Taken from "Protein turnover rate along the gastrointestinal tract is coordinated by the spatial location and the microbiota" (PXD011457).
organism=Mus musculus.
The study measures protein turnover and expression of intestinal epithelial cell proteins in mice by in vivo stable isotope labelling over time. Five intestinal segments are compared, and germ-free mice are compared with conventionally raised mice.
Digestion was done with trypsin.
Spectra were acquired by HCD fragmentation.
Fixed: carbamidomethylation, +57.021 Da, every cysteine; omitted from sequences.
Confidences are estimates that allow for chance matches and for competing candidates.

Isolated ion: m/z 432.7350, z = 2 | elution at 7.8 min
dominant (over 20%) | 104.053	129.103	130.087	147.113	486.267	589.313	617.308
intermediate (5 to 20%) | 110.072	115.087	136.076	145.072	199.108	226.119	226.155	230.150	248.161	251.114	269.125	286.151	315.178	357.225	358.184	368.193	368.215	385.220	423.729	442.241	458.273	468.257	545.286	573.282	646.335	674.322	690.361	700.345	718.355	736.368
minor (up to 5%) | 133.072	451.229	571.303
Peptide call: ERVTMTK
Match confidence: confident, 99%
Calculated mass: 863.4535 Da; Matched intensity: 77%; Bonds covered: 6 of 6; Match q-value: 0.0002; Protein match: Serine/threonine-protein kinase 38 (Stk38, Q91VJ4); Residues: 18-24; Measured neutral mass: 863.455 Da; Order taken from the database: none
Marked peaks:
104.053 M immonium
129.103 y1-H2O
130.087 y1-NH3
147.113 y1
230.150 y2-H2O
248.161 y2
269.125 b2-NH3
286.151 b2
357.225 a3
368.193 b3-NH3
368.215 y6^2
385.220 b3
423.729 p-H2O^2
458.273 a4
468.257 b4-H2O
486.267 b4
589.313 a5
617.308 b5
690.361 a6
700.345 b6-H2O
718.355 b6